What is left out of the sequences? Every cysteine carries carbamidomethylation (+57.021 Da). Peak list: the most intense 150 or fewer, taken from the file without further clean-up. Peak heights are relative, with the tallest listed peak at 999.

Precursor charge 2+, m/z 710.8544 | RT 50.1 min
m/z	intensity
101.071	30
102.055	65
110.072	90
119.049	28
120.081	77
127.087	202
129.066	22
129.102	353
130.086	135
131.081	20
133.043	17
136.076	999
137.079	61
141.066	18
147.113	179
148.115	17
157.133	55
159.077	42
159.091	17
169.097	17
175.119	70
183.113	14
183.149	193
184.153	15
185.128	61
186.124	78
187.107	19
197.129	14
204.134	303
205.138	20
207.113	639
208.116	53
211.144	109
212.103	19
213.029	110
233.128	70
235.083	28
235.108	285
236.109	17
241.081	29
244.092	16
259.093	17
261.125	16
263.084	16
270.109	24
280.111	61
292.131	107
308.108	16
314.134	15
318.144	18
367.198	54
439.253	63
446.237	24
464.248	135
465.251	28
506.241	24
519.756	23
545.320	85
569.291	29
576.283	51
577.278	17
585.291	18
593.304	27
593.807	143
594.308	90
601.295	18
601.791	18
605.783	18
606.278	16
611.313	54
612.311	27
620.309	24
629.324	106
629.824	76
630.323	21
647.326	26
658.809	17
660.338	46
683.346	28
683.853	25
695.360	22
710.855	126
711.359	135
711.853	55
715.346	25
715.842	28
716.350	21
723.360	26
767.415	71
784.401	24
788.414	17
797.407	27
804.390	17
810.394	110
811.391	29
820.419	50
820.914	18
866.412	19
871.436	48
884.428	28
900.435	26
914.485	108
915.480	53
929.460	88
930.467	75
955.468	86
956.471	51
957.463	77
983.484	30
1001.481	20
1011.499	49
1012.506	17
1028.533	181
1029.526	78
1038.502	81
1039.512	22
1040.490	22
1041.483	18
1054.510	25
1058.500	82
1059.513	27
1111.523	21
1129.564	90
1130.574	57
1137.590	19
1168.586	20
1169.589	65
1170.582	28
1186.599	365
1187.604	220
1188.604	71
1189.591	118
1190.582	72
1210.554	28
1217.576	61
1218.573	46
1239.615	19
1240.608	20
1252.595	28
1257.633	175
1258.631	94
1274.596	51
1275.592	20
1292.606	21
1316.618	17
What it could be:
1) YAGTNFRFPYGK: secure
Modified residues: none; Molecular formula: C68H93N17O17; Precursor mass error: +0.5 ppm; Cleavages seen: 11 of 11; Observed mass: 1419.694 Da
Peak labels: y1 +K 147.113, y2 +G 204.134, y3 +Y 367.198, y4 +P 464.248, y5 +F 611.313, y6 +R 767.415, y7 +F 914.485, y8 +N 1028.533, y9 +T 1129.564, y10 +G 1186.599, y10++ 593.807, y11 +A 1257.633, y11++ 629.324, b2 +YA 235.108, b3 +G 292.131, b7 810.394, b8 +F 957.463, b9 +P 1054.510, b10 +Y 1217.576, b11 +G 1274.596, y1-H2O 129.102, y1-NH3 130.086, y2-H2O 186.124, y2-NH3 187.107, y4-H2O 446.237, y8-NH3 1011.499, y10-H2O 1168.586, y10-NH3 1169.589, y10-NH3++ 585.291, y11-H2O 1239.615, y11-NH3 1240.608, y11-H2O++ 620.309, a2 207.113, a8 929.460, prec++ 710.855, int AG-CO 101.071, int AG 129.066, int GT-CO 131.081, int GT-H2O 141.066, int GT 159.077, int PY-CO 233.128, int PY 261.125, int PYG 318.144, Imm-F 120.081, Imm-Y 136.076, Imm-Y isotope 137.079, y1 isotope 148.115, y2 isotope 205.138, a2 isotope 208.116, b2 isotope 236.109, y4 isotope 465.251, y10++ isotope 594.308, y5 isotope 612.311, y11++ isotope 629.824, y11++ 2nd isotope 630.323, prec++ isotope 711.359, b7 isotope 811.391, a8 isotope 930.467, y8-NH3 isotope 1012.506, y9 isotope 1130.574, y10-NH3 isotope 1170.582, y10 isotope 1187.604, y10 2nd isotope 1188.604, b10 isotope 1218.573, y11 isotope 1258.631, b11 isotope 1275.592

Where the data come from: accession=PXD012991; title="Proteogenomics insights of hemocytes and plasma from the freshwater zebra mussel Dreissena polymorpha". Species of origin: Dreissena polymorpha. Proteolysis: trypsin. Acquisition was done on Q Exactive.